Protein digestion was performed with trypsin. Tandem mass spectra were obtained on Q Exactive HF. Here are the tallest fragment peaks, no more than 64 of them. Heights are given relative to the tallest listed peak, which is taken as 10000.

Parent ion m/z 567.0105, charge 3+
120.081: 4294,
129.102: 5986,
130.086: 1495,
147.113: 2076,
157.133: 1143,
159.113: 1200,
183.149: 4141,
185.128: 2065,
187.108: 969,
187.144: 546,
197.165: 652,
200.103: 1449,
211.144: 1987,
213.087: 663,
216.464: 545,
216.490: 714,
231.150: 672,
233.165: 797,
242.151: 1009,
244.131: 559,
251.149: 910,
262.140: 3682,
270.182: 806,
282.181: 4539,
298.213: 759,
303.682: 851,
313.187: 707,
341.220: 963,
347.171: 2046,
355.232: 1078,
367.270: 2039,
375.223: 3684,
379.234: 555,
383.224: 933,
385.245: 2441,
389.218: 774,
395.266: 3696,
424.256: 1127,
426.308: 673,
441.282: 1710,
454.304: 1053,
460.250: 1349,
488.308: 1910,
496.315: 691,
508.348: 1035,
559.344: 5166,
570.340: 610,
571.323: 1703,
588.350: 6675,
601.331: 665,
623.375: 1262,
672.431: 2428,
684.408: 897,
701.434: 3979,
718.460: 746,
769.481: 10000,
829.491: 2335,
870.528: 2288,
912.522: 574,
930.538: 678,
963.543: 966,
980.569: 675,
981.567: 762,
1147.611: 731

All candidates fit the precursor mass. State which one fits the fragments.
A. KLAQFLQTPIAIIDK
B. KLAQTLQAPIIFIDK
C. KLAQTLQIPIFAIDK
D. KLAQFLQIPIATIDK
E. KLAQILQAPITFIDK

Candidate A: KLAQFLQTPIAIIDK.

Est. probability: 99%
Assignments: y1 = 147.113; y2 = 262.140; y3 = 375.223; y4 = 488.308; y5 = 559.344; y6 = 672.431; y7 = 769.481; y7++ = 385.245; y8 = 870.528; b4 = 441.282; b5 = 588.350; b6 = 701.434; b7 = 829.491; b8 = 930.538; y1-H2O = 129.102; y1-NH3 = 130.086; y2-H2O = 244.131; y9-H2O = 980.569; y9-NH3 = 981.567; b4-NH3 = 424.256; b5-H2O = 570.340; b5-NH3 = 571.323; b6-NH3 = 684.408; b8-H2O = 912.522; int LA-CO = 157.133; int PI-CO = 183.149; int LA = 185.128; int AQ = 200.103; int PI = 211.144; int LQ = 242.151; int PIA = 282.181; int IAI = 298.213; int LAQ = 313.187; int AQF = 347.171; int QFL = 389.218; int PIAI = 395.266; int PIAII = 508.348; int PIAIID = 623.375; F immonium = 120.081